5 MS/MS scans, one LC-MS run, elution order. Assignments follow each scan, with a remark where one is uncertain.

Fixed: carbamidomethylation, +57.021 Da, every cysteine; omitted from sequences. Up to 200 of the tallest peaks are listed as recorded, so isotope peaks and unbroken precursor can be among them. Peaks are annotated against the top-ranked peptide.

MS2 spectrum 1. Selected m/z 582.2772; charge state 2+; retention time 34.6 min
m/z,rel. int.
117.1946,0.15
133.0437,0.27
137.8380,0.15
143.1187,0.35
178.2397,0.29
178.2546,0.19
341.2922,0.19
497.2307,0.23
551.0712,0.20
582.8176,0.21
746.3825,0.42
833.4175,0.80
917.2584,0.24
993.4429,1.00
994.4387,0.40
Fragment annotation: 746.3825 -> y6, 833.4175 -> y7, 993.4429 -> y8, 497.2307 -> y8++, 143.1187 -> a2, 133.0437 -> Imm-C(cam), 994.4387 -> y8 13C
Rank 1: AVCSNNETLR
Match confidence: fairly high
Precursor mass error: -0.2 ppm
Intensity explained: 68%
Species: Caenorhabditis elegans

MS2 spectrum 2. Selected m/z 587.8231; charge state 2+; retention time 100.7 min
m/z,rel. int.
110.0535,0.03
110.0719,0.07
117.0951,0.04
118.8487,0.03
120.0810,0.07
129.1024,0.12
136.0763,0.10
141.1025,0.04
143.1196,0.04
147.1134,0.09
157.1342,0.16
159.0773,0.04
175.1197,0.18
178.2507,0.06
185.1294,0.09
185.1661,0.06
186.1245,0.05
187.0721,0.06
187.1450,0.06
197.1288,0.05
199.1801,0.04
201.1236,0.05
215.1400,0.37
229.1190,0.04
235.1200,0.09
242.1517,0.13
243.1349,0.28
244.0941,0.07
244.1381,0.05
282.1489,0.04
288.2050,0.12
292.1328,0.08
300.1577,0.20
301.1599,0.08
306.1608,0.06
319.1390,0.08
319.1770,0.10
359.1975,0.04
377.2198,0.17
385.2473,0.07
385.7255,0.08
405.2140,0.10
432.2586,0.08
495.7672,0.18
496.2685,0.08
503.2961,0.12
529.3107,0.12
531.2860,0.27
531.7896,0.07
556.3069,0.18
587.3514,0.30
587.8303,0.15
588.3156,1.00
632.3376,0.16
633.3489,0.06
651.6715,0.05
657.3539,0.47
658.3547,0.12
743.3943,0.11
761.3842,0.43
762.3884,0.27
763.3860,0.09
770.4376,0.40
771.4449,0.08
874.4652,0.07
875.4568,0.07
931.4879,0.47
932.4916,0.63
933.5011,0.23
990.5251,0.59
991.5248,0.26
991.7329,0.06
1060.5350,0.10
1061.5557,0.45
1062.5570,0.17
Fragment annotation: 175.1197 -> y1, 306.1608 -> y2, 556.3069 -> y4, 657.3539 -> y5, 770.4376 -> y6, 385.7255 -> y6++, 990.5251 -> y8, 495.7672 -> y8++, 1061.5557 -> y9, 531.2860 -> y9++, 185.1294 -> b2, 242.1517 -> b3, 405.2140 -> b4, 157.1342 -> a2, 377.2198 -> a4, 587.8303 -> prec++, 187.1450 -> int IT-CO, 197.1288 -> int IT-H2O, 215.1400 -> int IT, 292.1328 -> int AGY, 110.0719 -> Imm-H, 136.0763 -> Imm-Y, 496.2685 -> y8++ 13C, 531.7896 -> y9++ 13C, 658.3547 -> y5 13C, 771.4449 -> y6 13C, 991.5248 -> y8 13C, 1062.5570 -> y9 13C
Rank 1: IAGYITHLMR
Match confidence: high
Precursor mass error: -1.0 ppm
Intensity explained: 44%
Species: Caenorhabditis elegans

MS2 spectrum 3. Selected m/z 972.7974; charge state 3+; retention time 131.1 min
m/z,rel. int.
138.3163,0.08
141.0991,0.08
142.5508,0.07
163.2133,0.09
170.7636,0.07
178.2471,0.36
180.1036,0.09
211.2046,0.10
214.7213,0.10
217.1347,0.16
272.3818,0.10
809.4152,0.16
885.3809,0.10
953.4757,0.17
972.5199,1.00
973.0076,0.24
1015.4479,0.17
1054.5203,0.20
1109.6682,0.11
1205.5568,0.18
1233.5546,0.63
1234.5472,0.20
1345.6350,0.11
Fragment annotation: 809.4152 -> y7, 953.4757 -> y9, 1054.5203 -> y10, 1015.4479 -> b8, 1233.5546 -> b10, 1205.5568 -> a10, 1234.5472 -> b10 13C
Rank 1: RVNCPLCDFAPFSQAVTGSGNQYSIK
Match confidence: low

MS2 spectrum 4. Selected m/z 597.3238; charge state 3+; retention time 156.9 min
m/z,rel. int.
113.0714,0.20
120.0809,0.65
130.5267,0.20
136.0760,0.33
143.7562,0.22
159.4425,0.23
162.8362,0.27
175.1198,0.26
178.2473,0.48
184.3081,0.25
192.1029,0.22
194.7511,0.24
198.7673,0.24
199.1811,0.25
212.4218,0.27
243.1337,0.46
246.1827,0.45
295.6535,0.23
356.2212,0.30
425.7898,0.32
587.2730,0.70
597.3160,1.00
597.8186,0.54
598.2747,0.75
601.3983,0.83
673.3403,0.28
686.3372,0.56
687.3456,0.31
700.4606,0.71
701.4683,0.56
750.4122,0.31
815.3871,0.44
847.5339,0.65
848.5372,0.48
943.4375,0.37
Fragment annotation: 246.1827 -> y2, 601.3983 -> y5, 700.4606 -> y6, 847.5339 -> y7, 587.2730 -> b5, 686.3372 -> b6, 815.3871 -> b7, 943.4375 -> b8, 243.1337 -> int LE, 356.2212 -> int LEI, 120.0809 -> Imm-F, 687.3456 -> b6 13C, 701.4683 -> y6 13C, 848.5372 -> y7 13C
Rank 1: KVEDDVEQFVLEIVK
Match confidence: high
Precursor mass error: -0.8 ppm
Intensity explained: 51%
Species: Caenorhabditis elegans

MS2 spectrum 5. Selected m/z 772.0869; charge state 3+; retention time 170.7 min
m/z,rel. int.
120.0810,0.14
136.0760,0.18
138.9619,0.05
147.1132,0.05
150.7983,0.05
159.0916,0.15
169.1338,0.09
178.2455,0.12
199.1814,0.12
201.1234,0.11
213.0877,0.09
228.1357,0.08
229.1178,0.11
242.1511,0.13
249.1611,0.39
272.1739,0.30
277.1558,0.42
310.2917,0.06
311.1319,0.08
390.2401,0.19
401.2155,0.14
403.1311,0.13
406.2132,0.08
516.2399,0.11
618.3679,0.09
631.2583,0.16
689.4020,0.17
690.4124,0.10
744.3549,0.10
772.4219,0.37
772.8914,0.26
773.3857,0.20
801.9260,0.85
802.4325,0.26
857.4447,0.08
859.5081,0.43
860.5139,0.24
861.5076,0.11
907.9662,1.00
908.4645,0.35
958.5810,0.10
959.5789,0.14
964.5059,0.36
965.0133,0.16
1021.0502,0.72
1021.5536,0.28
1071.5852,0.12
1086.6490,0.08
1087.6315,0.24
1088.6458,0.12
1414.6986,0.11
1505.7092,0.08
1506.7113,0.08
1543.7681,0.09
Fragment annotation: 147.1132 -> y1, 406.2132 -> y4, 618.3679 -> y6, 689.4020 -> y7, 859.5081 -> y9, 958.5810 -> y10, 1086.6490 -> y12, 229.1178 -> b2, 201.1234 -> a2, 159.0916 -> Imm-W, 860.5139 -> y9 13C
Rank 1: VEEGSTVAVWGLGAVGLAVIMGAK
Match confidence: fairly high
Precursor mass error: -0.6 ppm
Intensity explained: 15%
Species: Caenorhabditis elegans

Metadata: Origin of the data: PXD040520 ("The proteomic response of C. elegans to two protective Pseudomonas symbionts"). Species of origin: Caenorhabditis elegans. Sample conditions: material: whole body; genotype: wild type; treatment: Pseudomonas lurida MYb11; time: 12 h post L4 (young adult); medium: peptone-free medium plates. The protease here was trypsin. For these measurements the instrument was Orbitrap Fusion Lumos and fragmentation was done by HCD.